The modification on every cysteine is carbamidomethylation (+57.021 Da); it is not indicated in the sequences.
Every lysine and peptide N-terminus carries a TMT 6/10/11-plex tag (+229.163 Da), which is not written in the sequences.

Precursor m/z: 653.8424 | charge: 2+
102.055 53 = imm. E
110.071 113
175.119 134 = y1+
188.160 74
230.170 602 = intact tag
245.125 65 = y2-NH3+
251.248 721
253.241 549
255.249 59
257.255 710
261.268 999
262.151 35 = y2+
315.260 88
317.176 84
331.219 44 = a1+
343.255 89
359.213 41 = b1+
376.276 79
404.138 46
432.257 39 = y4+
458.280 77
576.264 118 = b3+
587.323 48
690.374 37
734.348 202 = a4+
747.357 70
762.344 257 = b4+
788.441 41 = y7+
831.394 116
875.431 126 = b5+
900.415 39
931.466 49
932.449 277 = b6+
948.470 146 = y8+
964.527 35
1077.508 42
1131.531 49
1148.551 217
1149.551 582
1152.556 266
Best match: ECGWLGISR, probability 0.99
Mods: only the fixed ones; Calculated mass: 1305.6702 Da; Precursor error: +0.0 ppm; Matched intensity: 29%; Cleavages seen: 8 of 8; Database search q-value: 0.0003; Taxon: Mytilus galloprovincialis; Residues the ladder does not order: none

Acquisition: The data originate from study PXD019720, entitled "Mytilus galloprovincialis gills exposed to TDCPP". organism=Mytilus galloprovincialis. Conditions of this sample: run type: fraction series; material: gills; mixed conditions: control, solvent control (acetone) and TDCPP 10 µg/L at 7 and 28 days; extract: high pH reversed-phase peptide fraction; fraction: fraction 5. The proteins underwent trypsin digestion. Measured on LTQ Orbitrap Elite.